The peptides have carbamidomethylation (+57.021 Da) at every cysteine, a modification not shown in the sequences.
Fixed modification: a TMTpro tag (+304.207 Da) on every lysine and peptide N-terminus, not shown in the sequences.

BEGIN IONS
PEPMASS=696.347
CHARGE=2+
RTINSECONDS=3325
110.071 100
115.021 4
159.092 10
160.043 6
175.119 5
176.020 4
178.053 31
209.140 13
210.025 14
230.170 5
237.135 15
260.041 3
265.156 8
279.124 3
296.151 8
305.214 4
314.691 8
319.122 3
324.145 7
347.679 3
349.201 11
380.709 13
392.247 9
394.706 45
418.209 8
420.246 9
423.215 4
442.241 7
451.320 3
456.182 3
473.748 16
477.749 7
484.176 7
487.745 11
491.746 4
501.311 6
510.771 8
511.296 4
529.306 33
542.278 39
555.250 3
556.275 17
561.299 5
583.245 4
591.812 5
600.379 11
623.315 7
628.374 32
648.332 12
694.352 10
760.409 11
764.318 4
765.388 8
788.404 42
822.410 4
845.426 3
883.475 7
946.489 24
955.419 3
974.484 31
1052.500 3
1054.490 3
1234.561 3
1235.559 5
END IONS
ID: SHVCWHVY, 95%
PTMs: only the fixed ones
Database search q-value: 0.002
Measured neutral mass: 1390.679 Da
Cleavage: one end was not made by the enzyme
Peak assignments:
* 418.21 = y(3)
* 764.32 = y(5)
* 392.25 = b(1)
* 529.31 = b(2)
* 628.37 = b(3)
* 788.40 = b(4)
* 394.71 = b(4)(2+)
* 974.48 = b(5)
* 487.75 = b(5)(2+)
* 556.28 = b(6)(2+)
* 511.30 = b(2)-18
* 501.31 = a(2)
* 600.38 = a(3)
* 760.41 = a(4)
* 946.49 = a(5)
* 209.14 = HV-28 internal
* 237.14 = HV internal
* 296.15 = WH-28 internal
* 324.15 = WH internal
* 423.22 = WHV internal
* 484.18 = CWH internal
* 583.25 = HVCW internal
* 110.07 = imm H
* 159.09 = imm W
* 305.21 = whole tag

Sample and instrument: Species in the dataset: Acyrthosiphon pisum and Mus musculus. The study introduces SDC-ACE, an enrichment method for S-palmitoylated peptides based on their co-precipitation with sodium deoxycholate under acidic conditions. It is applied to mouse brain, to six mouse tissues compared by TMTpro labelling, and to brains of diabetic db/db mice versus wild type. Sample conditions: material: tissue membrane protein fraction (pooled TMT mix of six tissues); tmt channels: kidney, heart, brain, liver, brown adipose tissue, white adipose tissue (2 replicates each), tissue mixture; extract: SDC-ACE enriched de-palmitoylated peptides; method: TMTpro labelling, high pH RP fractionation, Orbitrap Exploris 480, HCD; fraction: high pH fraction 05. Protein cleavage by trypsin. Fragmentation type: HCD.